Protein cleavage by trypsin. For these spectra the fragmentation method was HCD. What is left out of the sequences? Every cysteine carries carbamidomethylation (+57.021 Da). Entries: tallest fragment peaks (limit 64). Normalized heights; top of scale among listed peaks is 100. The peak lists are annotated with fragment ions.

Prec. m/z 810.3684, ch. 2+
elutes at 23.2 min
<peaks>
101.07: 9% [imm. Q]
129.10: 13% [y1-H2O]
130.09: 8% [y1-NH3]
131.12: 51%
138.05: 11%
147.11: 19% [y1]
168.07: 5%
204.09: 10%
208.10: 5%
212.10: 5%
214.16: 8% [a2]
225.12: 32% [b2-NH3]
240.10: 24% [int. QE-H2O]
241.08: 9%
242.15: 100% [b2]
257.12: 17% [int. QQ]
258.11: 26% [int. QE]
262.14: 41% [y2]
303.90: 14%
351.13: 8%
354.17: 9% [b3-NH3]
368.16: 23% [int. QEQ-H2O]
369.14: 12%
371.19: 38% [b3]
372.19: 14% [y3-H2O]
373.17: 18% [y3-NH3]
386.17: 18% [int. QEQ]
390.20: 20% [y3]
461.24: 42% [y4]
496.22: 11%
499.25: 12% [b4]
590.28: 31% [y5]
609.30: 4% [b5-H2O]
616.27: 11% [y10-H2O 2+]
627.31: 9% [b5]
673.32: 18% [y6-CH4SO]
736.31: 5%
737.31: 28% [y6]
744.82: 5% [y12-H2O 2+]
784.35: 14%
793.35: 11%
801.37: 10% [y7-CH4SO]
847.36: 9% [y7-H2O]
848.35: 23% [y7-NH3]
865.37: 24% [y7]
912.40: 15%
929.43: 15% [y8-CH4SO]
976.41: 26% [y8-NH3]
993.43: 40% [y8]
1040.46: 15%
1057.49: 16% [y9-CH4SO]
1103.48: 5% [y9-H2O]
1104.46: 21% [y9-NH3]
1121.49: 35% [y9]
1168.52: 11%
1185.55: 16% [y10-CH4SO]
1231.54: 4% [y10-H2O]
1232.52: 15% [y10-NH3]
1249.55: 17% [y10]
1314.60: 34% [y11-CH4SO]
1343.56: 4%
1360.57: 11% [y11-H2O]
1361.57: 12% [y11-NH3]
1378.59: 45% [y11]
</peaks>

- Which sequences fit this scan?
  {"LQEQQQQM[+15.9949]EAQDK": "almost certain"}

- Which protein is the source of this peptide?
  Guanylate-binding protein 6 (GBP6, Q6ZN66), residues 509 to 521.

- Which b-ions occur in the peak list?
  b2, b3, b4 and b5.

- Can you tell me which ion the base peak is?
  What appears at m/z 242.15 is b2, namely the first 2 residues (LQ), charge 1+.